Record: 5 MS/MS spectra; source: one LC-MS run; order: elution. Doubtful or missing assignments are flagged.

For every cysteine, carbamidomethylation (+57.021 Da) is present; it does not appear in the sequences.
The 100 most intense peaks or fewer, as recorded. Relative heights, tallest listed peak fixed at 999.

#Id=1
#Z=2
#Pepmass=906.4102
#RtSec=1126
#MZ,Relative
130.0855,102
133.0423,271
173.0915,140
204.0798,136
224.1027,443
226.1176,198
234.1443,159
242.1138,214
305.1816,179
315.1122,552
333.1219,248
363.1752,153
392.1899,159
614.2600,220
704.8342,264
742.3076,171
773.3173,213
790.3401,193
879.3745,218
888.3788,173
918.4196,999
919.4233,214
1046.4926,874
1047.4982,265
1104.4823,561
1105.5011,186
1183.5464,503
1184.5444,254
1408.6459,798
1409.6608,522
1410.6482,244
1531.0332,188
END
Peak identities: y1-NH3 = 130.0855, imm. C(cam) = 133.0423, b2 = 173.0915, internal-PQ = 226.1176, y2 = 234.1443, y3 = 305.1816, b3-H2O = 315.1122, b3 = 333.1219, internal-PQH = 363.1752, y15^2 = 704.8342, y10 = 918.4196, y10+i = 919.4233, y12 = 1046.4926, y12+i = 1047.4982, y13 = 1183.5464, y13+i = 1184.5444, y15 = 1408.6459, y15+i = 1409.6608
Plausible peptides:
#1 ATCAPQHGAPGPGPADASK with a sodium ion in place of a proton (+21.982 Da); the site is not settled (confidence 0.40)
#2 other (confidence 0.60)

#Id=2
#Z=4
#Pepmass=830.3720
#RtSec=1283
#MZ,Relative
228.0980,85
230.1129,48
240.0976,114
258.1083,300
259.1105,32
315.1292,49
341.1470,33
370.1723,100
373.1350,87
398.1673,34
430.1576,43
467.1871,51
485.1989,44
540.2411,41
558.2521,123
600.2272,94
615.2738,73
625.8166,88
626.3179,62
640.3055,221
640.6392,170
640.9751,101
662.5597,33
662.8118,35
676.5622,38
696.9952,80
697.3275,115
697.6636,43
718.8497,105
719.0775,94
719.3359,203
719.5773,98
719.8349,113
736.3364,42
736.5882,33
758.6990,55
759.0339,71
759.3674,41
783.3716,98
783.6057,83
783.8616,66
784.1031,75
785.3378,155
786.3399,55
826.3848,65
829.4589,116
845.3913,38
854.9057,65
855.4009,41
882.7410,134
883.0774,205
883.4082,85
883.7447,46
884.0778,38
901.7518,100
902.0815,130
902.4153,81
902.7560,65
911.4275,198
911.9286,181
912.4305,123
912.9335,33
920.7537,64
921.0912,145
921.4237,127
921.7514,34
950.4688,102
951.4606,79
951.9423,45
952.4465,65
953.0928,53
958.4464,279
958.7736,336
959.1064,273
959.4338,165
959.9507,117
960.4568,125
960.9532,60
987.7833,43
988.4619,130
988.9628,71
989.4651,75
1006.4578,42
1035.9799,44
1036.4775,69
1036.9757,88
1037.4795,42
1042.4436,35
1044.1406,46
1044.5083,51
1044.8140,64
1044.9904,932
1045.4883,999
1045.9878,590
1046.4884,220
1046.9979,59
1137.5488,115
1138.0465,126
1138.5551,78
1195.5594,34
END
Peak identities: internal-P[+15.9949]GG = 228.0980, internal-P[+15.9949]GS-H2O = 240.0976, internal-P[+15.9949]GS = 258.1083, internal-P[+15.9949]GS+i = 259.1105, internal-QGE = 315.1292, internal-P[+15.9949]GGP[+15.9949] = 341.1470, internal-P[+15.9949]GSD = 373.1350, internal-P[+15.9949]GGP[+15.9949]G = 398.1673, internal-P[+15.9949]GSDG = 430.1576, internal-P[+15.9949]GSP[+15.9949]GG = 485.1989, internal-PP[+15.9949]GSQG = 540.2411, internal-P[+15.9949]GSDGK = 558.2521, y13^2 = 625.8166, y13^2+i = 626.3179, y20^3 = 640.3055, y20^3+i = 640.6392, y20^3+2i = 640.9751, y22^3 = 696.9952, y22^3+i = 697.3275, y22^3+2i = 697.6636, y15^2 = 718.8497, y24^3 = 758.6990, y24^3+i = 759.0339, y24^3+2i = 759.3674, y17^2 = 826.3848, y18^2 = 854.9057, y18^2+i = 855.4009, y28^3 = 882.7410, y28^3+i = 883.0774, y28^3+2i = 883.4082, y28^3+3i = 883.7447, y29^3 = 901.7518, y29^3+i = 902.0815, y29^3+2i = 902.4153, y29^3+3i = 902.7560, y19^2 = 911.4275, y19^2+i = 911.9286, y19^2+2i = 912.4305, y19^2+3i = 912.9335, y30^3 = 920.7537, y30^3+i = 921.0912, y30^3+2i = 921.4237, y30^3+3i = 921.7514, y10 = 950.4688, y31^3 = 958.4464, y31^3+i = 958.7736, y31^3+2i = 959.1064, y31^3+3i = 959.4338, y20^2 = 959.9507, y20^2+i = 960.4568, y20^2+2i = 960.9532, y21^2 = 988.4619, y21^2+i = 988.9628, y21^2+2i = 989.4651, y33^3 = 1006.4578, y22-H2O^2 = 1035.9799, y22-NH3^2 = 1036.4775, y22-NH3^2+i = 1036.9757, y22-NH3^2+2i = 1037.4795, y34^3 = 1044.1406, y22^2 = 1044.9904, y22^2+i = 1045.4883, y22^2+2i = 1045.9878, y22^2+3i = 1046.4884, y24^2 = 1137.5488, y24^2+i = 1138.0465, y24^2+2i = 1138.5551
Plausible peptides:
#1 GMP[+15.9949]GSP[+15.9949]GGP[+15.9949]GSDGKP[+15.9949]GPP[+15.9949]GSQGESGRP[+15.9949]GPP[+15.9949]GPSGPR (confidence 0.65)
#2 GM[+15.9949]PGSP[+15.9949]GGP[+15.9949]GSDGKP[+15.9949]GPP[+15.9949]GSQGESGRP[+15.9949]GPP[+15.9949]GPSGPR (confidence 0.05)
#3 other (confidence 0.30)
Localization is not certain.

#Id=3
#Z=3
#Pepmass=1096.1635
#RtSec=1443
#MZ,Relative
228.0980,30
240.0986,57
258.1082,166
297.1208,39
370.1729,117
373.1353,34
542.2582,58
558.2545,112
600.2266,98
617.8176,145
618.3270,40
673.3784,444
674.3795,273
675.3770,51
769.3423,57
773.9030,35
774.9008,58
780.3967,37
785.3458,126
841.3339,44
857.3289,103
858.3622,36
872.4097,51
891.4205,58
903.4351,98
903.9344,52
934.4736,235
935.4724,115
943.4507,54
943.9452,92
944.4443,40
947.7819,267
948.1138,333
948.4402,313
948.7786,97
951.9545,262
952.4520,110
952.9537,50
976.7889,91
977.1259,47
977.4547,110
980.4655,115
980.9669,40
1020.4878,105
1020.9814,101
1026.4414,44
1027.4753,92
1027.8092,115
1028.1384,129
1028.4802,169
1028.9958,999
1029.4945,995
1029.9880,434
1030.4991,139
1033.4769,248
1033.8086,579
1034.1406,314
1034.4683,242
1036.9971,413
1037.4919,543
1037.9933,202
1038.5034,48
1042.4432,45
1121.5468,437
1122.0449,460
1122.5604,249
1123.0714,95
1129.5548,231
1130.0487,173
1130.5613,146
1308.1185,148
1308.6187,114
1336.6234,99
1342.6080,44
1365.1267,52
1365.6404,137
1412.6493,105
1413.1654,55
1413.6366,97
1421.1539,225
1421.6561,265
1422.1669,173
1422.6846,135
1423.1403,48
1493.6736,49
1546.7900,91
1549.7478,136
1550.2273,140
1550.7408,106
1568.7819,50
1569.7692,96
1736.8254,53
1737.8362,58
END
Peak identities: internal-P[+15.9949]GG = 228.0980, internal-GSP[+15.9949]-H2O = 240.0986, internal-GSP[+15.9949] = 258.1082, internal-P[+15.9949]GSD = 373.1353, internal-P[+15.9949]GSDGK = 558.2545, y13^2 = 617.8176, y8 = 780.3967, y19^2 = 903.4351, y19^2+i = 903.9344, y10 = 934.4736, y10+i = 935.4724, y20-NH3^2 = 943.4507, y20-NH3^2+i = 943.9452, y20-NH3^2+2i = 944.4443, y20^2 = 951.9545, y20^2+i = 952.4520, y20^2+2i = 952.9537, y21^2 = 980.4655, y21^2+i = 980.9669, y22-NH3^2 = 1020.4878, y22-NH3^2+i = 1020.9814, y34^3 = 1028.1384, y34^3+i = 1028.4802, y22^2 = 1028.9958, y22^2+i = 1029.4945, y22^2+2i = 1029.9880, y24^2 = 1121.5468, y24^2+i = 1122.0449, y31-NH3^2 = 1412.6493, y31^2 = 1421.1539, y31^2+i = 1421.6561, y31^2+2i = 1422.1669
Plausible peptides:
#1 GM[+15.9949]PGSP[+15.9949]GGP[+15.9949]GSDGKPGPP[+15.9949]GSQGESGRPGPP[+15.9949]GPSGPR (confidence 0.20)
#2 GMP[+15.9949]GSP[+15.9949]GGP[+15.9949]GSDGKPGPP[+15.9949]GSQGESGRPGP[+15.9949]PGPSGPR (confidence 0.15)
#3 other (confidence 0.65)
Localization is not certain.

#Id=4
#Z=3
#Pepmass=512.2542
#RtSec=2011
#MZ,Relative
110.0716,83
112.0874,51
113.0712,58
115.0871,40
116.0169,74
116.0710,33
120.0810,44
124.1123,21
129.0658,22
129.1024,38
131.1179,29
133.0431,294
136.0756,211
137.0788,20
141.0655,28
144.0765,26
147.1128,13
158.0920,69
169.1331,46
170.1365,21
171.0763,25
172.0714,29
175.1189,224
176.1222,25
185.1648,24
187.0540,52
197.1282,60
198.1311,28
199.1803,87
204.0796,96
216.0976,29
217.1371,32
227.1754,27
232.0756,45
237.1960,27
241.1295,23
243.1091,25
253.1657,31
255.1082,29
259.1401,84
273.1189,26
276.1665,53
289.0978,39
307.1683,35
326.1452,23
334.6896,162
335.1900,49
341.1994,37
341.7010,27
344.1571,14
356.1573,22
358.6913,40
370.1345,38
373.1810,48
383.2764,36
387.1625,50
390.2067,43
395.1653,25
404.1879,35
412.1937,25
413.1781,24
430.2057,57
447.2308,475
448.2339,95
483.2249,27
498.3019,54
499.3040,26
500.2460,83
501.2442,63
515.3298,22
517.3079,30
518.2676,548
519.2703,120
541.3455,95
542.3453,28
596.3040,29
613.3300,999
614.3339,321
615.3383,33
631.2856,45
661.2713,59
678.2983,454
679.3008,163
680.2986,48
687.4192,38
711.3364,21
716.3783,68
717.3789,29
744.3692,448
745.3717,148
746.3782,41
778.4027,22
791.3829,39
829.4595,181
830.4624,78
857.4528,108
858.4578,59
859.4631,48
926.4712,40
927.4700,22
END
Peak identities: imm. R-NH3 = 112.0874, internal-AG = 129.0658, imm. C(cam) = 133.0431, internal-GN-CO = 144.0765, y1-NH3 = 158.0920, internal-GN = 172.0714, y1 = 175.1189, y1+i = 176.1222, a2 = 185.1648, internal-CA-CO = 204.0796, internal-NT = 216.0976, internal-CA = 232.0756, internal-AGN = 243.1091, internal-GNT-H2O = 255.1082, y2-NH3 = 259.1401, internal-GNT = 273.1189, y2 = 276.1665, internal-CAG = 289.0978, b5^2 = 307.1683, internal-AGNT = 344.1571, y3-NH3 = 373.1810, b3 = 383.2764, y3 = 390.2067, y4-NH3 = 430.2057, y4 = 447.2308, y4+i = 448.2339, b4 = 498.3019, b4+i = 499.3040, b8-H2O^2 = 500.2460, y5 = 518.2676, y5+i = 519.2703, b5-NH3 = 596.3040, b5 = 613.3300, b5+i = 614.3339, b5+2i = 615.3383, y6-NH3 = 661.2713, y6 = 678.2983, y6+i = 679.3008, y6+2i = 680.2986, y12^2 = 711.3364, a6 = 716.3783, a6+i = 717.3789, b6 = 744.3692, b6+i = 745.3717, b6+2i = 746.3782, y7 = 791.3829, a7 = 829.4595, a7+i = 830.4624, b7 = 857.4528, b7+i = 858.4578, b7+2i = 859.4631
Plausible peptides:
#1 IVR[+14.0157]DDMLCAGNTR (confidence 0.70)
#2 IVRD[+14.0157]DMLCAGNTR (confidence 0.05)
#3 other (confidence 0.25)
Localization is not certain.

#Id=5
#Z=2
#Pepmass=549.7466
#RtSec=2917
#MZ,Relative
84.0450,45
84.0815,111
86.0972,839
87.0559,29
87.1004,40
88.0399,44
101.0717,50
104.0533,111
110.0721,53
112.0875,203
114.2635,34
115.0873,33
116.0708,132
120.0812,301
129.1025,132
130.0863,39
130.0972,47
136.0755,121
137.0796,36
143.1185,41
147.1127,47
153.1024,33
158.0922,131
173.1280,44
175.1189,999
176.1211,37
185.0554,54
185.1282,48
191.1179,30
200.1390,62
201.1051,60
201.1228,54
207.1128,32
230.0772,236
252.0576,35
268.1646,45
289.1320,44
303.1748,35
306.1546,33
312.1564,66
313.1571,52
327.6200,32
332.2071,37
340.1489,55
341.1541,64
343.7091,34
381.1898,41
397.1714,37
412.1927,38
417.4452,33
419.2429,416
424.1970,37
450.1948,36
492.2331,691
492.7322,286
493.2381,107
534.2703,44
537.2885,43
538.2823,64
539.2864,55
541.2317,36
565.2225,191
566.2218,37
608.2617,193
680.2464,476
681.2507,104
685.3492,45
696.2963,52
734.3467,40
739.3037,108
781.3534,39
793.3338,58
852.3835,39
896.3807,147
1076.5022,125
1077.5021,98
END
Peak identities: imm. E-H2O = 84.0450, imm. L/I = 86.0972, imm. N = 87.0559, imm. L/I+i = 87.1004, imm. D = 88.0399, imm. M = 104.0533, imm. R-NH3 = 112.0875, y1-NH3 = 158.0922, y1 = 175.1189, y1+i = 176.1211, internal-LA = 185.1282, b2 = 252.0576, y2-NH3 = 289.1320, y3 = 419.2429, y4 = 534.2703, parent-NH3^2 = 541.2317, b5 = 565.2225, b5+i = 566.2218, b6 = 680.2464, b6+i = 681.2507, y6 = 734.3467, b7 = 793.3338
Plausible peptides:
#1 DNLAEDIMR, carrying a sodium ion in place of a proton (+21.982 Da) at an undetermined site (confidence 0.90)

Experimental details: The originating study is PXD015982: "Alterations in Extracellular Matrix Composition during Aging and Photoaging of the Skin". Sample source (organism): Homo sapiens. Digest: trypsin. Spectra from LTQ Orbitrap Velos.